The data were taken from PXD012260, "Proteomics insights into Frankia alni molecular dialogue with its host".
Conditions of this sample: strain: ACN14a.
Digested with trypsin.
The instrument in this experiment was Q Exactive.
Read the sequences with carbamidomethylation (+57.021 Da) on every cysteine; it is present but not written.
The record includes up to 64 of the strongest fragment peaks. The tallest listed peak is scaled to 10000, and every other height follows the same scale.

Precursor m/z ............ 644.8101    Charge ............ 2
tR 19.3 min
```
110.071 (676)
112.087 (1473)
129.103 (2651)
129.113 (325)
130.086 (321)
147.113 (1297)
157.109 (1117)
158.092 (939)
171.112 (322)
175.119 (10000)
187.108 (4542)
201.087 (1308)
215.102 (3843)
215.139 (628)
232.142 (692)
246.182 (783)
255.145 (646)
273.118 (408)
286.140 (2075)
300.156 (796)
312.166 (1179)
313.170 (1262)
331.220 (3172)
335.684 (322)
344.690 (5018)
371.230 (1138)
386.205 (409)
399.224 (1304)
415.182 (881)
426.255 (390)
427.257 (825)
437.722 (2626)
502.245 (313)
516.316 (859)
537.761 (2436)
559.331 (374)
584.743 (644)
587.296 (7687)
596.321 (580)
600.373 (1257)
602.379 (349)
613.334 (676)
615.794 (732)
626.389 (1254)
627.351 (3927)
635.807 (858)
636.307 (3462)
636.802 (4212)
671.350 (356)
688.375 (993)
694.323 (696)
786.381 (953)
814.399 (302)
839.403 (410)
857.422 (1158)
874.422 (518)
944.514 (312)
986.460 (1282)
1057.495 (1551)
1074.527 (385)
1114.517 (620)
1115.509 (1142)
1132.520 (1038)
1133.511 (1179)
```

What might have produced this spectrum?
1. DVAEADEVERR - almost certain, 99%

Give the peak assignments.
y1 (175.119), y2 (331.220), y4 (559.331), y5 (688.375), y5(2+) (344.690), y7(2+) (437.722), y8(2+) (502.245), y9 (1074.527), y9(2+) (537.761), y10(2+) (587.296), b2 (215.102), b3 (286.140), b4 (415.182), y1-H2O (157.109), y1-NH3 (158.092), y5-NH3 (671.350), y5-H2O(2+) (335.684), y6-NH3 (786.381), y8-NH3 (986.460), y9-NH3 (1057.495), a2 (187.108), prec-H2O(2+) (635.807), internal VA (171.112), internal AE (201.087), internal VAE (300.156), immonium R-NH3 (112.087), immonium R (129.113)

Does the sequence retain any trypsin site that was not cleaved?
1, on the C-terminal side of R10.

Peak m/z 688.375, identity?
The m/z 688.375 peak is y5, meaning the last 5 residues (EVERR), charge 1+.